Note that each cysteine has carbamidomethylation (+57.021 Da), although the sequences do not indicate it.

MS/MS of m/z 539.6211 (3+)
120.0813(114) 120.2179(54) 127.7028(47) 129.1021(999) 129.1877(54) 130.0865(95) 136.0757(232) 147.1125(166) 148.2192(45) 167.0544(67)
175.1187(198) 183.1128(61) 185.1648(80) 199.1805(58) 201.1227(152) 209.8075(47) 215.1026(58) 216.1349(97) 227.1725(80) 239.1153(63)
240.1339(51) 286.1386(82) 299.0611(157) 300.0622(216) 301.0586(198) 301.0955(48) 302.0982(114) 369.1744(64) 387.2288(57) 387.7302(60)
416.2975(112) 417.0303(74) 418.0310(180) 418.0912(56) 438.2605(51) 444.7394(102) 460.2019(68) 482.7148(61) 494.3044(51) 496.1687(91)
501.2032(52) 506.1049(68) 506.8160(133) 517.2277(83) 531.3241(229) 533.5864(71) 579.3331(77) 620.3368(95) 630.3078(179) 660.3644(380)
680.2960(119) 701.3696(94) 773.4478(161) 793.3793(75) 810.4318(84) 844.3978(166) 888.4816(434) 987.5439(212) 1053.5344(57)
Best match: SKEN[Deamidated]GLVDLEDLKR - secure, 98%
Molecular formula: C68H117N19O26; Matched intensity: 38%; Cleavages seen: 10 of 13; Taxon: Bacillus atrophaeus
Ion assignments: y1 175.1187; b2 216.1349; int N[Deamidated]GL 286.1386; int EN[Deamidated]G 302.0982; y6(2+) 387.2288; y3 416.2975; y7(2+) 444.7394; b4 460.2019; b5 517.2277; y4 531.3241; y10(2+) 579.3331; b6 630.3078; y5 660.3644; y12(2+) 701.3696; y6 773.4478; b8 844.3978; y7 888.4816; y8 987.5439

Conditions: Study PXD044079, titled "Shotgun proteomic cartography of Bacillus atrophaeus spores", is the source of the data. Organism of origin: Bacillus atrophaeus ATCC 9372. Digestion enzyme: trypsin. MS/MS acquired on Q Exactive HF.